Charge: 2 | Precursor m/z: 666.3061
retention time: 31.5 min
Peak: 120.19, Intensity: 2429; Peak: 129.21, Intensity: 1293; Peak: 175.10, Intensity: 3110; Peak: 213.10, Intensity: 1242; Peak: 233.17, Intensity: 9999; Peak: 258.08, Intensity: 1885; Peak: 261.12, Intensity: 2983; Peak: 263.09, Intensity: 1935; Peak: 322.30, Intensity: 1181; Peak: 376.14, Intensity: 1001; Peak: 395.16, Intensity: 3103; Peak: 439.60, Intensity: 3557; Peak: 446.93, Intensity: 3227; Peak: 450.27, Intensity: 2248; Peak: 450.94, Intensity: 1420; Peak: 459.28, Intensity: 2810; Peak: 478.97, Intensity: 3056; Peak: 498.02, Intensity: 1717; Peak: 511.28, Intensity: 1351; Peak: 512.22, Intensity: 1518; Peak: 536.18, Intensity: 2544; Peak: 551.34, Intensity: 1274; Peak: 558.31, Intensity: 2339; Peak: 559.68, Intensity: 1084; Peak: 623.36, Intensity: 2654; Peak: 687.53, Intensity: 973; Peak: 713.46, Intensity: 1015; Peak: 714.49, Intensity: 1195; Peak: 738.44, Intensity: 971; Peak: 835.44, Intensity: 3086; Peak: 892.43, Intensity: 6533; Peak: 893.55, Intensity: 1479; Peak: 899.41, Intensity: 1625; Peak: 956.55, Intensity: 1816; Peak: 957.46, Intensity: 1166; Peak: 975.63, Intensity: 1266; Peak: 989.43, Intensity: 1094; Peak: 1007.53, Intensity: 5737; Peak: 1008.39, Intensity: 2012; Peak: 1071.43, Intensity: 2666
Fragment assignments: 175.10 y1 | 322.30 y2 | 459.28 y3 | 558.31 y4 | 899.41 y7 | 450.27 y7++ | 956.55 y8 | 478.97 y8++ | 1071.43 y9 | 536.18 y9++ | 261.12 b2 | 376.14 b3 | 512.22 b5-H2O | 233.17 a2 | 120.19 Imm-F | 957.46 y8 isotope
Top hit: LFDGPDEVHM[Oxidation]R
P(correct): 0.99
Also possible: none close
Formula: C57H86N16O19S | Monoisotopic mass: 1330.5976 Da | Intensity explained: 45% | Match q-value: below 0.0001 | Neutral mass: 1330.598 Da

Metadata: Sample from Mycolicibacterium smegmatis. The sample: material: whole cells; medium: Middlebrook 7H9; time: mid-exponential phase (OD600 0.8); genotype: wild type. Proteins were subjected to digestion with trypsin. The mass spectrometer was Orbitrap Fusion. The fragment scans are low resolution (about ±0.5 m/z).